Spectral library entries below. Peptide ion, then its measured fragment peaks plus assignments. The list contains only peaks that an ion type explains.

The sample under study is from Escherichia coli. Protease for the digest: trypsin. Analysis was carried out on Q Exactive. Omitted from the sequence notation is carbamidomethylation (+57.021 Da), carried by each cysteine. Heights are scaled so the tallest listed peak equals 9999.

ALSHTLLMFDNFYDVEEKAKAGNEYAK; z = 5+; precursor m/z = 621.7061
peak 120.081 9999 (F immonium)
peak 129.102 5424 (y_1-H2O)
peak 136.076 4187 (Y immonium)
peak 157.133 2473 (a_2)
peak 201.123 2605 (y_2-NH3)
peak 230.077 2223 (int DN)
peak 234.123 2290 (int NF-CO)
peak 235.107 1909 (int YA)
peak 262.118 1265 (int NF)
peak 263.103 1963 (int FD)
peak 279.098 1504 (int YD)
peak 326.134 1473 (int DVE-H2O)
peak 344.145 1454 (int DVE)
peak 377.144 1433 (int FDN)
peak 510.268 1719 (b_5)
peak 540.295 1140 (y_10++)
peak 540.797 1214 (y_10++ isotope)
peak 604.816 2632 (y_11++)
peak 605.340 2649 (b_6-H2O)
peak 623.351 6464 (b_6)
peak 669.338 2986 (y_12++)
peak 681.322 1695 (y_6)
peak 718.428 1625 (b_7-H2O)
peak 718.873 5810 (y_13++)
peak 736.435 7782 (b_7)
peak 752.359 3230 (y_7)
peak 767.380 1177 (y_14-H2O++)
peak 776.388 5185 (y_14++)
peak 857.918 8041 (y_15++)
peak 867.476 3432 (b_8)
peak 880.452 2391 (y_8)
peak 931.451 2464 (y_16++)
peak 931.953 4238 (y_16++ isotope)
peak 951.491 2802 (y_9)
peak 1045.987 2539 (y_18++)
Probability correct: 99%